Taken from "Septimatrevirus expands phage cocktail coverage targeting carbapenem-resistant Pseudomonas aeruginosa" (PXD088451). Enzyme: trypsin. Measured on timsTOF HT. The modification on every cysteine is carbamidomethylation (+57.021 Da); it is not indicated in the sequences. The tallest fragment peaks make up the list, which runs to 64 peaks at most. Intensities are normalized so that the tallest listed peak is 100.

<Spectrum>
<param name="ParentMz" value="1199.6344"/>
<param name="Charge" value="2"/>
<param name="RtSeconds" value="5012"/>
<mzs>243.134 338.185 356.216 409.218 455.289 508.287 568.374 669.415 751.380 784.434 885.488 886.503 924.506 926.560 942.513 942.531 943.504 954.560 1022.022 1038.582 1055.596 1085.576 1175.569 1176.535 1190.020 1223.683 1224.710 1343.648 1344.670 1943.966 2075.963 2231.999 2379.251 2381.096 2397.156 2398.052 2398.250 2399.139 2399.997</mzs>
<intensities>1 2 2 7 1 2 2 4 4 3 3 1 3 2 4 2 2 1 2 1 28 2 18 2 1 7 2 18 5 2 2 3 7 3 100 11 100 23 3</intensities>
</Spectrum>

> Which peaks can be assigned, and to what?
338.185 -> y2, 409.218 -> y3, 508.287 -> y4, 751.380 -> y7, 1175.569 -> y11, 1343.648 -> y13, 1943.966 -> y19, 1022.022 -> y20 2+, 243.134 -> b2, 356.216 -> b3, 455.289 -> b4, 568.374 -> b5, 669.415 -> b6, 784.434 -> b7, 885.488 -> b8, 942.513 -> b9, 1055.596 -> b10, 1223.683 -> b12, 924.506 -> b9-H2O, 2398.250 -> precursor

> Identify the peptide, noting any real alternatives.
LEIVLTDTGLPAPPTEGDAVAYR (0.99)

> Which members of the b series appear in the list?
b2, b3, b4, b5, b6, b7, b8, b9, b10 and b12.

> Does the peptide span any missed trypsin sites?
The peptide contains none.

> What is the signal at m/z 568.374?
For m/z 568.374, the assignment is b5: the first 5 residues (LEIVL), charge 1+.